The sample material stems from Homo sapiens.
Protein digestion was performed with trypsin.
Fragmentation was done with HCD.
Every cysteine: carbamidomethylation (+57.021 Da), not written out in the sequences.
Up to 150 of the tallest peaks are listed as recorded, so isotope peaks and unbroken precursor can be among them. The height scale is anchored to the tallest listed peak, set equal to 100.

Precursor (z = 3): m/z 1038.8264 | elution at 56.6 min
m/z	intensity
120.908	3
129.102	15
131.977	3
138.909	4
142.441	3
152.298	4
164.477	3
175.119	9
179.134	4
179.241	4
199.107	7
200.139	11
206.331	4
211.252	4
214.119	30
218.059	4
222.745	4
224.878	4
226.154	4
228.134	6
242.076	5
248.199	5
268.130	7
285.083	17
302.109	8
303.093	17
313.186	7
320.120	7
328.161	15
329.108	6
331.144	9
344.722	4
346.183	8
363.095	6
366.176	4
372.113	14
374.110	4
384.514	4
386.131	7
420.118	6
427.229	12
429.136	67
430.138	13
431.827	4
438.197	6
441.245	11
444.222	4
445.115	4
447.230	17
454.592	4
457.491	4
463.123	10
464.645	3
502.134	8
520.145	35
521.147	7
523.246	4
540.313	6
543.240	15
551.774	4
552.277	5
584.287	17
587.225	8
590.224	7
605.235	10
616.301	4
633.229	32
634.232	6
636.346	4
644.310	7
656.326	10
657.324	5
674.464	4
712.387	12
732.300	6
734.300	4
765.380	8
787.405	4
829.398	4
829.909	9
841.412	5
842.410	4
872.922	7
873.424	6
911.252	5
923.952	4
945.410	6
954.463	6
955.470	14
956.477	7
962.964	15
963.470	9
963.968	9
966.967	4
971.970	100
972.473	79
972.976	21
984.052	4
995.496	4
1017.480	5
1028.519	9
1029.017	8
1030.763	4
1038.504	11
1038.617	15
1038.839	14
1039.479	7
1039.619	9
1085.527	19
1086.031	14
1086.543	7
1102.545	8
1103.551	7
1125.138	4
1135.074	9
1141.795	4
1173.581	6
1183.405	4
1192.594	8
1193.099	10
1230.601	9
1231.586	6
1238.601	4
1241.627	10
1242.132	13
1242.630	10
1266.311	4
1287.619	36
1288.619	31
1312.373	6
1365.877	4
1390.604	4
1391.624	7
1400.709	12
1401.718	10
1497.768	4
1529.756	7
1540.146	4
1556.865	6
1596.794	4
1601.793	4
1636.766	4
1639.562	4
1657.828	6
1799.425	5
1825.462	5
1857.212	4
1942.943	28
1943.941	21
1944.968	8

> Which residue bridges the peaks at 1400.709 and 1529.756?
Peak-to-peak difference 129.047; matches glutamate (E), residue mass 129.043.

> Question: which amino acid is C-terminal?
R (arginine).

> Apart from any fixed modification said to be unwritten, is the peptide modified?
Yes, the peptide bears carbamylation on the N-terminus.

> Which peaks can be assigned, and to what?
175.119 -> y1 +R | 346.183 -> y4 +GGG | 447.230 -> y5 +T | 584.287 -> y6 +H | 712.387 -> y7 +K | 841.412 -> y8 +E | 955.470 -> y10 +GG | 1102.545 -> y11 +F | 551.774 -> y11 2+ | 1173.581 -> y12 +A | 1230.601 -> y13 +G | 1287.619 -> y14 +G | 644.310 -> y14 2+ | 1400.709 -> y15 +I | 1529.756 -> y16 +E | 765.380 -> y16 2+ | 1657.828 -> y18 +GA | 829.398 -> y18 2+ | 872.922 -> y19 2+ +S | 1942.943 -> y21 +PT | 971.970 -> y21 2+ | 1028.519 -> y22 2+ +I | 1085.527 -> y23 2+ +N | 1135.074 -> y24 2+ +V | 1241.627 -> y26 2+ +VN | 303.093 -> b3 +(carb)-GSD | 463.123 -> b4 +C | 520.145 -> b5 +G | 633.229 -> b6 +I | 732.300 -> b7 +V | 945.410 -> b9 +NV | 962.964 -> y21-H2O 2+ | 285.083 -> b3-H2O | 445.115 -> b4-H2O | 502.134 -> b5-H2O | 605.235 -> a6 | 199.107 -> int(PT) | 200.139 -> int(NI-CO) | 214.119 -> int(VN) | 218.059 -> int(CG) | 228.134 -> int(NI) | 313.186 -> int(VNV) | 328.161 -> int(NVN) | 331.144 -> int(CGI) | 363.095 -> int(SDC) | 420.118 -> int(SDCG) | 427.229 -> int(VNVN) | 441.245 -> int(NVNI) | 543.240 -> int(PTSGAE) | 521.147 -> b5 isotope | 552.277 -> y11 2+ isotope | 634.232 -> b6 isotope | 842.410 -> y8 isotope | 873.424 -> y19 2+ isotope | 956.477 -> y10 isotope | 963.470 -> y21-H2O 2+ isotope | 963.968 -> y21-H2O 2+ 2nd isotope | 972.473 -> y21 2+ isotope | 972.976 -> y21 2+ 2nd isotope | 1029.017 -> y22 2+ isotope | 1086.031 -> y23 2+ isotope | 1103.551 -> y11 isotope | 1242.132 -> y26 2+ isotope | 1242.630 -> y26 2+ 2nd isotope | 1288.619 -> y14 isotope | 1401.718 -> y15 isotope | 1943.941 -> y21 isotope

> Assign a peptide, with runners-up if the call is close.
(carb)-GSDCGIVNVNIPTSGAEIGGAFGGEKHTGGGR (prob. 99%)

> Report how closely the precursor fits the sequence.
A theoretical m/z of 1038.8268 puts the error at -0.4 ppm.

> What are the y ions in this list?
y1, y4, y5, y6, y7, y8, y10, y11, y12, y13, y14, y15, y16, y18, y19, y21, y22, y23, y24 and y26.

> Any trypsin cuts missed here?
Cleavage did not occur after K26; the total is 1.

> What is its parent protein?
Alpha-aminoadipic semialdehyde dehydrogenase (ALDH7A1, P49419), residues 475 to 506.